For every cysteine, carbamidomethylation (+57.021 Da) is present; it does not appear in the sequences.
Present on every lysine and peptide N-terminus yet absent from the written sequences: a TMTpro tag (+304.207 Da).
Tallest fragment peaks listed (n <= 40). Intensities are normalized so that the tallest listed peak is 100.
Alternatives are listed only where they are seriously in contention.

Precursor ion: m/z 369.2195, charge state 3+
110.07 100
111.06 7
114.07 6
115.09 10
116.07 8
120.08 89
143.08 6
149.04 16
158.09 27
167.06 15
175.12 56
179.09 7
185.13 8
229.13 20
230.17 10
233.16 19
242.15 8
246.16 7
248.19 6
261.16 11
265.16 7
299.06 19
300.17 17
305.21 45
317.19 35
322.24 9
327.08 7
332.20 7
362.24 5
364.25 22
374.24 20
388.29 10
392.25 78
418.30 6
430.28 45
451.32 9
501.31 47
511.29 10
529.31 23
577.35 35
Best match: SHFIAAR (firm, 99%)
Molecular formula: C44[13C]7H81N13[15N]2O12
Monoisotopic mass: 1104.6365 Da
Cleavages seen: 6 of 6
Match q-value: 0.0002
Protein's organism: Mus musculus
Measured neutral mass: 1104.637 Da
Residues whose order the peaks leave open: none
Fragment assignments:
ion	m/z
y1 +R	175.12
y2 +A	246.16
y3 +A	317.19
y4 +I	430.28
y5 +F	577.35
b1 +S	392.25
b2 +H	529.31
b2^2	265.16
y1-NH3	158.09
y2-NH3	229.13
y3-NH3	300.17
b2-H2O	511.29
a1	364.25
a2	501.31
internal-AA-CO	115.09
internal-AA	143.08
internal-IA	185.13
internal-FI-CO	233.16
internal-FI	261.16
imm H	110.07
imm F	120.08
tag ion	305.21

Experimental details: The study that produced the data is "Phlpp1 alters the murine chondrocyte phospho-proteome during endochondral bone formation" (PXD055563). The analysed material came from Mus musculus. Sample details: material: chondrocytes; extract: total protein (unenriched); fraction: 07. Digestion: trypsin. Source instrument: Orbitrap Fusion Lumos.